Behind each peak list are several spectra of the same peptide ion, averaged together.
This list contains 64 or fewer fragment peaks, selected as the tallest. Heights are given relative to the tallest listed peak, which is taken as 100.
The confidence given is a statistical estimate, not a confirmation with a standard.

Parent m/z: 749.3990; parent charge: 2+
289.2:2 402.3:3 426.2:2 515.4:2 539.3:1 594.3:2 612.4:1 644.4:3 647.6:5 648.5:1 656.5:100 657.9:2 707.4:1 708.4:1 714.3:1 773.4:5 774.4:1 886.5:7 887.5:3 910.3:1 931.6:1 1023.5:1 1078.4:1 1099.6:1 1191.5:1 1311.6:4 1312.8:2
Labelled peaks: 656.5 y11^2, 886.5 y7, 773.4 y6, 647.6 y11-H2O^2, 1311.6 y11, 402.3 y3, 644.4 y5, 887.5 y7 M+1, 594.3 b6-H2O, 289.2 y2, 515.4 y4, 612.4 b6, 708.4 b7-NH3, 707.4 b7-H2O, 774.4 y6 M+1
Interpretation: SVPDNVIEELINR, confident, 99%
Modified residues: none | Molecular formula: C64H108N18O23 | Calculated mass: 1496.7835 Da | Intensity explained: 89% | Backbone bonds with an ion: 7 of 12 | Source protein: Ankyrin repeat-containing protein C6C3.08 (SPAC6C3.08, Q10311) | Residues: 83-95

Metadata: Biological source: Schizosaccharomyces pombe. These are CID spectra. The fragment scans are low resolution (about ±0.5 m/z).